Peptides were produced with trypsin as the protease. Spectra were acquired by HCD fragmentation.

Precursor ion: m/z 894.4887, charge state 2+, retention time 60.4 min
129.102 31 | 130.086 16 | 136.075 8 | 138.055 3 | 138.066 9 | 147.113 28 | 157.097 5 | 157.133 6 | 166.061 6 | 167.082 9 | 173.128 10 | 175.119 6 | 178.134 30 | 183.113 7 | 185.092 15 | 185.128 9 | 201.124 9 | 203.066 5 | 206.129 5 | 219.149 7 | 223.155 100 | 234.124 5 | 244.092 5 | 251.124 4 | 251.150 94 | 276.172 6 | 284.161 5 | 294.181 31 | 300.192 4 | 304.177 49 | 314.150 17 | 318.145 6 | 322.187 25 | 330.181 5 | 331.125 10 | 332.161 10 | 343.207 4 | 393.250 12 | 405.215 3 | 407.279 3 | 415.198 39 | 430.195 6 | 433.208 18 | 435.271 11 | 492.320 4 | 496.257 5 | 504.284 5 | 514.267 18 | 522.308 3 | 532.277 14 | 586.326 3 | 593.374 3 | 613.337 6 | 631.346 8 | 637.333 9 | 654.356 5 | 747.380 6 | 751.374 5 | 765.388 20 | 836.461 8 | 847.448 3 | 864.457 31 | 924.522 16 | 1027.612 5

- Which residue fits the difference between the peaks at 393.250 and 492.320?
  The distance between the peaks is 99.070, which fits the residue mass of valine (V), 99.068.

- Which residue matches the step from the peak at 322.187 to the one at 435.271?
  The spacing of 113.084 matches leucine or isoleucine (L/I), whose residue mass is 113.084.

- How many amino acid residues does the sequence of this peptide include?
  16 amino acid residues.

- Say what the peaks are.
  y1 (147.113); y2 (294.181); y3 (393.250); y4 (492.320); y8 (924.522); b2 (251.150); b3 (322.187); b4 (435.271); b5 (522.308); b6 (637.333); b7 (765.388); b8 (864.457); y1-H2O (129.102); y1-NH3 (130.086); y2-H2O (276.172); b3-H2O (304.177); b7-H2O (747.380); a2 (223.155); a4 (407.279); a8 (836.461); internal-PS-CO (157.097); internal-LA-CO (157.133); internal-PS-H2O (167.082); internal-LS-CO (173.128); internal-LS-H2O (183.113); internal-PS (185.092); internal-LA (185.128); internal-LS (201.124); internal-SD (203.066); internal-DQ (244.092); internal-VPS (284.161); internal-TVV (300.192); internal-PSF-H2O (314.150); internal-SDQ (331.125); internal-PSF (332.161); internal-SDQV (430.195); internal-PSFT (433.208); internal-PSFTV (532.277); internal-PSFTVV (631.346)

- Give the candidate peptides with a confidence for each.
  HLALSDQVPSFTVVFK
Reliability: very high, 99%

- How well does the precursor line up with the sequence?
  The mass error is +0.6 ppm, as the calculated m/z is 894.4882.